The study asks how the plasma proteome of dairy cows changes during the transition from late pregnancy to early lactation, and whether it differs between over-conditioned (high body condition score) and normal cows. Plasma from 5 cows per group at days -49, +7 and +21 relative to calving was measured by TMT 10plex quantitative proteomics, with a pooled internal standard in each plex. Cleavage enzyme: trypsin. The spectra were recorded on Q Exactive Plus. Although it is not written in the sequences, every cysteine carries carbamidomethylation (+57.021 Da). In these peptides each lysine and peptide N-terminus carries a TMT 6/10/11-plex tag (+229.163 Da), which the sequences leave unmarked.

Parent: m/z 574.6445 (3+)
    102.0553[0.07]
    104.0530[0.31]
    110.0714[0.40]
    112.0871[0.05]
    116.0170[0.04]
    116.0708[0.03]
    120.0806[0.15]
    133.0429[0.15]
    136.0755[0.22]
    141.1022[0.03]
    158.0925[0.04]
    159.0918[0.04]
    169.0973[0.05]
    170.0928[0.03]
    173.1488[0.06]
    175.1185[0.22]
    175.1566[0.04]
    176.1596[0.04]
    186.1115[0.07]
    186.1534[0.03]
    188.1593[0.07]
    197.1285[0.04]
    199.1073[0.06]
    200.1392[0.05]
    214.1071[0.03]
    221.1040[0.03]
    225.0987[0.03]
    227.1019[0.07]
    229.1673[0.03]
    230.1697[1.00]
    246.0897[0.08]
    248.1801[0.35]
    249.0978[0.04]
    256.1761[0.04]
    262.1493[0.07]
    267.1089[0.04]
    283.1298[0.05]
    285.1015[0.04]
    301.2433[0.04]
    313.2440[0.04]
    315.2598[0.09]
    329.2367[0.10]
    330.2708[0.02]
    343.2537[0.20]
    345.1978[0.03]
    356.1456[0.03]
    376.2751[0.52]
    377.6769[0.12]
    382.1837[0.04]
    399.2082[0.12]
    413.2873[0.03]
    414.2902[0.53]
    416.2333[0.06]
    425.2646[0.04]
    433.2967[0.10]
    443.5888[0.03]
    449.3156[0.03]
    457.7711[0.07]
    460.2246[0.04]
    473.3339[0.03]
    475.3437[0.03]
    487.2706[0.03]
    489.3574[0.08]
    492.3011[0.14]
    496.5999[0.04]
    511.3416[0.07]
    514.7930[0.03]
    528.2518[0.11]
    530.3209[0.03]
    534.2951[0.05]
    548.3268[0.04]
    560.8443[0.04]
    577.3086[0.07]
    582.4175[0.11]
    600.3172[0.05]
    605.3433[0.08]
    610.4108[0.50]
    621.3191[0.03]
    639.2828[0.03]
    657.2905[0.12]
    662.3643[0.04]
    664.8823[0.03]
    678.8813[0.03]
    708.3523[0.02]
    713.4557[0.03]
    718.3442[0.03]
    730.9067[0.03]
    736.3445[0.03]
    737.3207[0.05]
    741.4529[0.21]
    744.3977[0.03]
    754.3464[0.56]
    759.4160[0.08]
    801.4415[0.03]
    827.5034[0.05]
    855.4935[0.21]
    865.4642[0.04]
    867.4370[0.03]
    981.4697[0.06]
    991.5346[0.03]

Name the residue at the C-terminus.
It is arginine (R).

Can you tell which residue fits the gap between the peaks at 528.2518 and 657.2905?
The distance between the peaks is 129.0387, which fits the residue mass of glutamate (E), 129.0426.

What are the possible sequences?
LAPVMNLPEEHSR (99%)

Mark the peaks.
  102.0553 imm. E
  104.0530 imm. M
  110.0714 imm. H
  112.0871 imm. R-NH3
  141.1022 int(AP-CO)
  158.0925 y1-NH3
  169.0973 int(AP)
  175.1185 y1
  197.1285 int(PV)
  199.1073 int(PE-CO)
  225.0987 int(HS)
  227.1019 int(PE)
  230.1697 cleaved tag
  246.0897 int(MN)
  249.0978 int(EH-H2O)
  262.1493 y2
  267.1089 int(EH)
  315.2598 a1
  343.2537 b1
  356.1456 int(PEE)
  377.6769 y6^2+
  382.1837 y3-NH3
  399.2082 y3
  414.2902 b2
  511.3416 b3
  528.2518 y4
  582.4175 a4
  610.4108 b4
  639.2828 y5-H2O
  657.2905 y5
  713.4557 a5
  737.3207 y6-NH3
  741.4529 b5
  754.3464 y6
  827.5034 a6
  855.4935 b6
  867.4370 y7
  981.4697 y8

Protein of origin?
Lipopolysaccharide-binding protein (LBP, Q2TBI0), residues 263 to 275.

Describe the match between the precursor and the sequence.
Against the calculated m/z of 574.6451, the error is -1.0 ppm.

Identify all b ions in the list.
b1, b2, b3, b4, b5 and b6.

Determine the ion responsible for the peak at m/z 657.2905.
m/z 657.2905 is assigned as y5, that is, the last 5 residues (EEHSR), charge 1+.